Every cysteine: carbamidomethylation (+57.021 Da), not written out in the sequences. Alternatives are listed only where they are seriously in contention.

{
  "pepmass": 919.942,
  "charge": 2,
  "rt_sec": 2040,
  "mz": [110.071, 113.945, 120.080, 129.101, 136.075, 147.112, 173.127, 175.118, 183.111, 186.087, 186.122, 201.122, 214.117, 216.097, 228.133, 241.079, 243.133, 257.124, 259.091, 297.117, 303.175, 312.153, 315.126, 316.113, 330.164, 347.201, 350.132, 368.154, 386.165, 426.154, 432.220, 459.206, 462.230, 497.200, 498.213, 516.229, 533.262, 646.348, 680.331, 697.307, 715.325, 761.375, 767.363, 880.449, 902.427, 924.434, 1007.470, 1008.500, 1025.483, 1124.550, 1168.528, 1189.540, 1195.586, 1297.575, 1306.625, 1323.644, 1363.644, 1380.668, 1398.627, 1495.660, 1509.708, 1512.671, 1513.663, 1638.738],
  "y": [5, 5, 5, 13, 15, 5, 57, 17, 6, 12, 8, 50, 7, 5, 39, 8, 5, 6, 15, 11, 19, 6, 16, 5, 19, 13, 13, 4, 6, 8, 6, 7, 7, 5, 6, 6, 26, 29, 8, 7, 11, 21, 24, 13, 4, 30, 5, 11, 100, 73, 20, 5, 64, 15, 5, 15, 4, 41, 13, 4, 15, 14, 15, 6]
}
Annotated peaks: 175.118 y1 +R; 303.175 y3 +GA; 432.220 y4 +E; 533.262 y5 +T; 646.348 y6 +L; 761.375 y7 +D; 924.434 y8 +Y; 1025.483 y9 +T; 1124.550 y10 +V; 1195.586 y11 +A; 1323.644 y12 +Q; 1380.668 y13 +G; 1509.708 y14 +E; 1638.738 y15 +E; 201.122 b2 +SL; 330.164 b3 +E; 459.206 b4 +E; 516.229 b5 +G; 715.325 b7 +QA; 1007.470 y9-H2O; 1363.644 y13-NH3; 183.111 b2-H2O; 312.153 b3-H2O; 498.213 b5-H2O; 697.307 b7-H2O; 173.127 a2; 186.087 internal GQ; 241.079 internal EE-H2O; 243.133 internal LE; 257.124 internal GQA; 259.091 internal EE; 297.117 internal EGQ-H2O; 315.126 internal EGQ; 316.113 internal EEG; 386.165 internal EGQA; 136.075 imm Y
ID: SLEEGQAVTYDLTEGAR (0.99)
PTMs: none
Chemical formula: C77H123N21O31
Monoisotopic mass: 1837.8694 Da
Precursor neutral mass: 1837.869 Da
Stretches of unproven order: S1-L2, G15-A16
Probably mixed in: INVNTECQLSFADATR, 2+, precursor 919.94. Ions: 228.133 b2; 347.201 y3; 462.230 y4; 680.331 y6; 767.363 y7; 880.449 y8; 1008.500 y9; 1168.528 y10; 1297.575 y11; 1398.627 y12; 1512.671 y13

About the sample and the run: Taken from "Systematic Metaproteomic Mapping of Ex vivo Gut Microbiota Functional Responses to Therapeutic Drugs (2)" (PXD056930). Proteins were subjected to digestion with trypsin. The mass spectrometer used was Orbitrap Exploris 480, with HCD as the fragmentation method.